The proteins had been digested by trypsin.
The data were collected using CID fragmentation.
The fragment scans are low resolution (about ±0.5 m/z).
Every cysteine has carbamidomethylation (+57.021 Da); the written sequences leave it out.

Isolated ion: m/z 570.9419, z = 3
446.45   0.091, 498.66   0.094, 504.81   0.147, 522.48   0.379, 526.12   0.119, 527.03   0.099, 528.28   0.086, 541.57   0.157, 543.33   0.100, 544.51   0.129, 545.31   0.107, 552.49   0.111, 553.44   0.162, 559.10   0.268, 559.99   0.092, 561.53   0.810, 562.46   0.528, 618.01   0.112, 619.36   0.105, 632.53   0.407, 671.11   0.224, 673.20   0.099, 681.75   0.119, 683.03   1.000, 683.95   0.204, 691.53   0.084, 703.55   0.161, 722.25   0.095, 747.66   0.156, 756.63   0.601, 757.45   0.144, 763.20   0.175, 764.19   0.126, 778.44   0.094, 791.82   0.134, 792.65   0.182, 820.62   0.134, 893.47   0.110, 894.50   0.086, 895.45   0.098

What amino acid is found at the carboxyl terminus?
R = arginine.

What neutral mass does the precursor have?
1709.804 Da, the result of (m/z minus 1.00728) times 3.

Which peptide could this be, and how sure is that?
AGAFTIVCGSKEEADR (near certain)

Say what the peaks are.
* 683.03 = y12++
* 561.53 = b6+
* 756.63 = y13++
* 632.53 = y11++
* 747.66 = y6+ or y13-H2O++
* 820.62 = b8+ or y15++
* 619.36 = y5+
* 446.45 = y8++

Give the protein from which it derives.
Aspartate aminotransferase (A0A8W8JXT7), residues 287 to 302; number of other genes with the same peptide: 4.

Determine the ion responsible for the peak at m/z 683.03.
The ion y12++ accounts for m/z 683.03: the last 12 residues (TIVCGSKEEADR), charge 2+.